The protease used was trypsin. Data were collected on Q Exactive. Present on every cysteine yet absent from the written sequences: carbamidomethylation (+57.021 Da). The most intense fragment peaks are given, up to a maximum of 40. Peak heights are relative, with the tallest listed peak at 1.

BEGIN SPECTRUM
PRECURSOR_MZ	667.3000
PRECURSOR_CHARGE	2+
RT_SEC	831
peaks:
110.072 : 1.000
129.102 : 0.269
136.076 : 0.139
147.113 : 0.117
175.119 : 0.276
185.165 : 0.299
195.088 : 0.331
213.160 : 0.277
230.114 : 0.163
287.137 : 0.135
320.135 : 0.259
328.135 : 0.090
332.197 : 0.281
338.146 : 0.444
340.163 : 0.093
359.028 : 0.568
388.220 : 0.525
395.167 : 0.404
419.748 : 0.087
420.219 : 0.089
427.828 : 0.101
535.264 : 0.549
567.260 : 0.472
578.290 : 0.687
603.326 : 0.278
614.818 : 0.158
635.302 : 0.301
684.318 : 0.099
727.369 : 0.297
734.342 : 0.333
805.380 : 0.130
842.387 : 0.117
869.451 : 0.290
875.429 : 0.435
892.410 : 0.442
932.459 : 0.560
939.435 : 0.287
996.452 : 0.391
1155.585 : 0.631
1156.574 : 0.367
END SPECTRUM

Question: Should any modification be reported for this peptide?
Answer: Yes. Mods: oxidation on M10.

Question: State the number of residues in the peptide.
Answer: The peptide is 13 residues long.

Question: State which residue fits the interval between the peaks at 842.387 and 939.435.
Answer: The gap is 97.048, which matches proline (P), residue mass 97.053.

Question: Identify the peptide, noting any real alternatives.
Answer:
* AEHGPSASGM[Oxidation]AFR	99%

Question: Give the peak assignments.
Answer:
m/z 110.07: immonium H
m/z 932.46: y10-CH4SO
m/z 535.26: y11-CH4SO(2+)
m/z 567.26: y11(2+)
m/z 338.15: b3
m/z 395.17: b4
m/z 996.45: y10
m/z 635.30: precursor-CH4SO(2+)
m/z 939.44: y9
m/z 175.12: y1
m/z 320.14: b3-H2O
m/z 842.39: y8
m/z 684.32: y6

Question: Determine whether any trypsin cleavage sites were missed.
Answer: There are none.